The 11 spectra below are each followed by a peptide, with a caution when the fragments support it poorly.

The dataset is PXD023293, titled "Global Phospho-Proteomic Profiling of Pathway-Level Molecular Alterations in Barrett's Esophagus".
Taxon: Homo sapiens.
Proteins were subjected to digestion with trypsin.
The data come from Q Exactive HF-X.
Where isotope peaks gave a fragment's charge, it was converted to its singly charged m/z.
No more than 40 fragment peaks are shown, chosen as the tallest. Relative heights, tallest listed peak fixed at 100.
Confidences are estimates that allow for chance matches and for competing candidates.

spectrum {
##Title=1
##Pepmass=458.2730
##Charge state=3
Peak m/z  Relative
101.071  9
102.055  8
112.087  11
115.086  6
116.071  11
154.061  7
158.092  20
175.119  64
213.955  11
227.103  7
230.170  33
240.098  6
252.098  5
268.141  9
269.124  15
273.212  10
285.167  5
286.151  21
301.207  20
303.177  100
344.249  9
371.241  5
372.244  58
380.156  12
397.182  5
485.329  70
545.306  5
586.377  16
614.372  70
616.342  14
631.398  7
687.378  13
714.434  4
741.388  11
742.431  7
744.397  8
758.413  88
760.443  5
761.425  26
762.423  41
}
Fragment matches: y1+ +R at 175.119, b1+ +(tmt)-A at 301.207, b2+ +A at 372.244, b3+ +L at 485.329, b4+ +E at 614.372, b5+ +Q at 742.431, y1-NH3+ at 158.092, a1+ at 273.212, a2+ at 344.249, a4+ at 586.377, a5+ at 714.434, internal QR at 285.167, Q immonium at 101.071, E immonium at 102.055, R-NH3 immonium at 112.087, whole tag at 230.170
Matches: {"(tmt)-AALEQRLEGR as its M+1 isotope": "90%"}
PTMs: a TMT 6/10/11-plex tag on the N-terminus
Chemical formula: C55[13C]4H103N18[15N]O18
Source protein: Nestin (NES, P48681)
Location: 240-249
Protein's organism: Homo sapiens

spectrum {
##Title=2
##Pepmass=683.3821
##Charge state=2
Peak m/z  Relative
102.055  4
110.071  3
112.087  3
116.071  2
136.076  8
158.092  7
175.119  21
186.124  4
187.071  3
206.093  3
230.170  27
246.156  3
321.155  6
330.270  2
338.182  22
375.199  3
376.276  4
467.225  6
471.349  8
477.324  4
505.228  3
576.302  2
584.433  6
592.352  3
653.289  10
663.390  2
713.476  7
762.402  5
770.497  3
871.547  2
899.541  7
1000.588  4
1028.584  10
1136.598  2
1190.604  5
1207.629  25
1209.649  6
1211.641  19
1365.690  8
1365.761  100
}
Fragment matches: y1+ +R at 175.119, y2+ +Y at 338.182, y3+ +E at 467.225, y5+ +GE at 653.289, b2+ +(tmt)-KL at 471.349, b3+ +L at 584.433, b4+ +E at 713.476, b5+ +G at 770.497, b6+ +E at 899.541, b7+ +E at 1028.584, y1-NH3+ at 158.092, y2-NH3+ at 321.155, a1+ at 330.270, a6+ at 871.547, a7+ at 1000.588, prec+ at 1365.761, E immonium at 102.055, R-NH3 immonium at 112.087, Y immonium at 136.076, whole tag at 230.170
Matches: {"(tmt)-KLLEGEEYR": "65%", "K(tmt)LLEGEEYR": "30%"}

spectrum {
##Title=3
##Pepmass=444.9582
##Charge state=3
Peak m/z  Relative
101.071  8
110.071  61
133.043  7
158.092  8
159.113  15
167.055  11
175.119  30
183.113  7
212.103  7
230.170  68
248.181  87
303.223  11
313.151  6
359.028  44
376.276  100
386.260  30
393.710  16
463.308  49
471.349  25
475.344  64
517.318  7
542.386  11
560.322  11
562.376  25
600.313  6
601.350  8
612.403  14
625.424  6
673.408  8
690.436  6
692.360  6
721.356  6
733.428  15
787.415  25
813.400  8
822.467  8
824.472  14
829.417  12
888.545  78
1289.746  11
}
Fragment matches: y1+ +K(tmt) at 376.276, y2+ +S at 463.308, y3+ +V at 562.376, y4+ +Q at 690.436, b2+ +LK(tmt) at 471.349, b3+ +A at 542.386, y4-NH3+ at 673.408, b4-H2O+ at 625.424, Q immonium at 101.071, whole tag at 230.170
Matches: {"LK(tmt)ATQVSK(tmt)": "99%"}
PTMs: a TMT 6/10/11-plex tag on K2 and a TMT 6/10/11-plex tag on K8
Chemical formula: C54[13C]8H111N13[15N]2O16

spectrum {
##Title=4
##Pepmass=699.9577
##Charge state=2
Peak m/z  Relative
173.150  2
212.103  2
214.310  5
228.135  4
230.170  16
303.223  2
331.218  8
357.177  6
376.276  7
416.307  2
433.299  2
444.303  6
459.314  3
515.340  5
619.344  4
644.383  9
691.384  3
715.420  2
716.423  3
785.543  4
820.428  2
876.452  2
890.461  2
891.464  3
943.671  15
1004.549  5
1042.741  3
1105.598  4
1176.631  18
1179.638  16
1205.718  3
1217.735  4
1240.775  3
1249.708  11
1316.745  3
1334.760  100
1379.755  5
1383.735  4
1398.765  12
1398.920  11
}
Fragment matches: y1+ +K(tmt) at 376.276, y4+ +PK(tmt)L at 943.671, y5+ +V at 1042.741, b2+ +VQ at 228.135, b3+ +E at 357.177, whole tag at 230.170
Matches: {"VQEVPK(tmt)LK(tmt)": "60%"}

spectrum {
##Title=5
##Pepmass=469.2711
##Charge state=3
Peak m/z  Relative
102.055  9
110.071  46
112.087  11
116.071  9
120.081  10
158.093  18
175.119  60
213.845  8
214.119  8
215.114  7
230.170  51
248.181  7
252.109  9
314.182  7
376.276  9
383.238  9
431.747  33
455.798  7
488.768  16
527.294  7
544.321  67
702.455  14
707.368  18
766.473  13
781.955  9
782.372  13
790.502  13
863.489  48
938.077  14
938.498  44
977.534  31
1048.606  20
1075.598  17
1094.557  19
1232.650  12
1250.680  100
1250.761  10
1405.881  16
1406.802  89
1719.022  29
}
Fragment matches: y1+ +R at 175.119, y5+ at 544.321, b3++ +(tmt)-C(cam)K(tmt)N(deam) at 431.747, b4++ +N at 488.768, b5+ +V at 1075.598, y1-NH3+ at 158.093, y2-NH3+ at 215.114, y3-NH3+ at 314.182, y5-NH3+ at 527.294, R-NH3 immonium at 112.087, whole tag at 230.170
Matches: {"(tmt)-C(cam)K(tmt)N(deam)NVVGR": "99%"}
PTMs: a TMT 6/10/11-plex tag on the N-terminus, carbamidomethylation on C1, a TMT 6/10/11-plex tag on K2 and deamidation on N3
Chemical formula: C53[13C]8H106N16[15N]2O17S
Source protein: Basement membrane-specific heparan sulfate proteoglycan core protein (HSPG2, P98160)
Location: 894-901
Protein's organism: Homo sapiens

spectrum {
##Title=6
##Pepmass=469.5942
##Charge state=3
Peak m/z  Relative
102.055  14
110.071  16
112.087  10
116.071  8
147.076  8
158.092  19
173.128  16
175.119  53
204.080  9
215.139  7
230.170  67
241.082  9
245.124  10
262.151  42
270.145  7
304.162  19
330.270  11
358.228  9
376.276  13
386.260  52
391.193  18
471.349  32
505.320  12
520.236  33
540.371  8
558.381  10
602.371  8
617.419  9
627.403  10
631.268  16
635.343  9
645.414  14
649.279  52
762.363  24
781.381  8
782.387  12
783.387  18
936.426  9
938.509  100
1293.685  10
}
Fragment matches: y1+ +R at 175.119, y2+ +S at 262.151, y3+ +E at 391.193, y4+ +E at 520.236, y5+ +E at 649.279, y6+ +L at 762.363, y8+ +SS at 936.426, y9+ +K(tmt) at 1293.685, b2+ +LK(tmt) at 471.349, b3+ +S at 558.381, b4+ +S at 645.414, y1-NH3+ at 158.092, y2-NH3+ at 245.124, y5-H2O+ at 631.268, b3-H2O+ at 540.371, b4-H2O+ at 627.403, a4+ at 617.419, E immonium at 102.055, R-NH3 immonium at 112.087, whole tag at 230.170
Matches: {"LK(tmt)SSLEEESR": "99%"}
PTMs: a TMT 6/10/11-plex tag on K2
Chemical formula: C56[13C]4H104N15[15N]O22
Source protein: Periplakin (PPL, O60437)
Location: 1519-1528
Protein's organism: Homo sapiens

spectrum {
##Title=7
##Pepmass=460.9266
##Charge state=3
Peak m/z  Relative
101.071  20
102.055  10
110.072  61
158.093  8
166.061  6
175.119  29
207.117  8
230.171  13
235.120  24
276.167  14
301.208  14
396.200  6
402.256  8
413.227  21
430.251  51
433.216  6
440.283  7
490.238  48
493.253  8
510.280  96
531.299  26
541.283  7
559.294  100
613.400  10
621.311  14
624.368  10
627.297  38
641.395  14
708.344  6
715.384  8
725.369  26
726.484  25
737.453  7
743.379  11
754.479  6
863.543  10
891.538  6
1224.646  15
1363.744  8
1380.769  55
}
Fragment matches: y1+ +R at 175.119, y5+ at 433.216, y6+ +G at 490.238, y7+ +H at 627.297, b4+ at 641.395, b5+ +I at 754.479, b6+ +H at 891.538, y1-NH3+ at 158.093, b2-NH3+ at 440.283, b4-NH3+ at 624.368, b5-NH3+ at 737.453, a4+ at 613.400, a5+ at 726.484, a6+ at 863.543, prec+ at 1380.769, H immonium at 110.072, whole tag at 230.171
Matches: {"(tmt)-RAPSIHGGSGGR": "90%"}
PTMs: a TMT 6/10/11-plex tag on the N-terminus
Chemical formula: C54[13C]4H98N21[15N]O17
Source protein: Keratin, type I cytoskeletal 19 (KRT19, P08727)
Location: 32-43
Protein's organism: Homo sapiens

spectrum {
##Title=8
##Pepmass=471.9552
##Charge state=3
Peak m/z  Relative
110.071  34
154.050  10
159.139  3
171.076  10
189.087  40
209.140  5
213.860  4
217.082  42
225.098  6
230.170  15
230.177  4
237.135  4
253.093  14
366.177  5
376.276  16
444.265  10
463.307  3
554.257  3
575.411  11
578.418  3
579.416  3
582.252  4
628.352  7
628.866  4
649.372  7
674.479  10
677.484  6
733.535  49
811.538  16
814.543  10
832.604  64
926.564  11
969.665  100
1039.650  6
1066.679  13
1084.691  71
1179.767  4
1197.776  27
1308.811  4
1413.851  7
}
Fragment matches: y1+ +K(tmt) at 376.276, y2+ +K(tmt) at 733.535, y3+ +V at 832.604, y4+ +H at 969.665, y5+ +D at 1084.691, y6+ +I at 1197.776, b2+ +SE at 217.082, b5+ +IDH at 582.252, y5-H2O+ at 1066.679, y6-H2O+ at 1179.767, y7-H2O+ at 1308.811, a2+ at 189.087, a5+ at 554.257, prec+ at 1413.851, internal HV-CO at 209.140, internal DH-CO at 225.098, internal HV at 237.135, internal DH at 253.093, internal IDH at 366.177, H immonium at 110.071, whole tag at 230.170
Matches: {"SEIDHVK(tmt)K(tmt)": "95%"}
PTMs: a TMT 6/10/11-plex tag on K7 and a TMT 6/10/11-plex tag on K8
Chemical formula: C57[13C]8H110N14[15N]2O18

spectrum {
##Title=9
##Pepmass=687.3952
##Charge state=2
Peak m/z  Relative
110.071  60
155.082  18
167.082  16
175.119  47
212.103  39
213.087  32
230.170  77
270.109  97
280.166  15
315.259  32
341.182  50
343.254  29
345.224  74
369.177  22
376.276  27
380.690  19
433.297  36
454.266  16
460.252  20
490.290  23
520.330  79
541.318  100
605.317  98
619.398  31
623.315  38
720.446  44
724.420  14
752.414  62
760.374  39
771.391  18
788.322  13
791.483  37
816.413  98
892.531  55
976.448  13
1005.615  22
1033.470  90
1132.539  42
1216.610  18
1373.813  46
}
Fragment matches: y1+ +K(tmt) at 376.276, y2+ +G at 433.297, y3+ +S at 520.330, y4+ +V at 619.398, y5+ +T at 720.446, y6+ +A at 791.483, y7+ +T at 892.531, y8+ +L at 1005.615, b2+ +GP at 155.082, b3+ +D at 270.109, b4+ +V at 369.177, a4+ at 341.182, whole tag at 230.170
Matches: {"GPDVLTATVSGK(tmt)": "99%"}
PTMs: a TMT 6/10/11-plex tag on K12
Chemical formula: C57[13C]4H105N14[15N]O20
Source protein: Inter-alpha-trypsin inhibitor heavy chain H4 (ITIH4, Q14624)
Location: 501-512
Protein's organism: Homo sapiens

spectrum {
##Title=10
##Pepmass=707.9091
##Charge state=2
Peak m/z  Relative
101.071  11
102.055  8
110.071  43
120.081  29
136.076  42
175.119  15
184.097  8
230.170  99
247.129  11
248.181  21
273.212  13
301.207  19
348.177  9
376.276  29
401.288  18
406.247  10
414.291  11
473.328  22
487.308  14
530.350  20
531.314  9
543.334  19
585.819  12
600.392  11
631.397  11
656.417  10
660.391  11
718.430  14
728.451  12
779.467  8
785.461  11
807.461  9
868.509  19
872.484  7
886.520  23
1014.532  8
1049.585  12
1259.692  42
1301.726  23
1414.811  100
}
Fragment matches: y1+ +R at 175.119, y3+ +LL at 401.288, y8+ at 872.484, b1+ +(tmt)-A at 301.207, b3+ +EL at 543.334, b4+ +L at 656.417, b5+ +Q(deam) at 785.461, b8+ +GGD at 1014.532, a1+ at 273.212, prec+ at 1414.811, E immonium at 102.055, whole tag at 230.170
Matches: {"(tmt)-AELLQ(deam)GGDLLR": "80%"}

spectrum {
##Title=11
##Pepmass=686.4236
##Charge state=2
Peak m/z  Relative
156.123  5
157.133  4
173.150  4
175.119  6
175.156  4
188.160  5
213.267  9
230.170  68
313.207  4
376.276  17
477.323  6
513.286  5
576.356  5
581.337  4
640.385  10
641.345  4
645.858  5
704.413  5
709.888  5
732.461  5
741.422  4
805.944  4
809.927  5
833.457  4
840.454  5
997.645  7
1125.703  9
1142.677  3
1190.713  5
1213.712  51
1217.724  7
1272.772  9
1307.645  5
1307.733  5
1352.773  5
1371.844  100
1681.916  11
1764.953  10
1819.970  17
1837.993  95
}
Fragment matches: y1+ +K(tmt) at 376.276, y2+ +T at 477.323, y3+ +Y at 640.385, y4+ +K(tmt) at 997.645, y5+ +Q at 1125.703, y6+ +F at 1272.772, b4+ at 732.461, prec+ at 1371.844, whole tag at 230.170
Matches: {"VFQK(tmt)YTK(tmt)": "90%"}
PTMs: a TMT 6/10/11-plex tag on K4 and a TMT 6/10/11-plex tag on K7
Chemical formula: C60[13C]8H108N12[15N]2O15
Source protein: Annexin A1 (ANXA1, P04083)
Location: 236-242
Protein's organism: Homo sapiens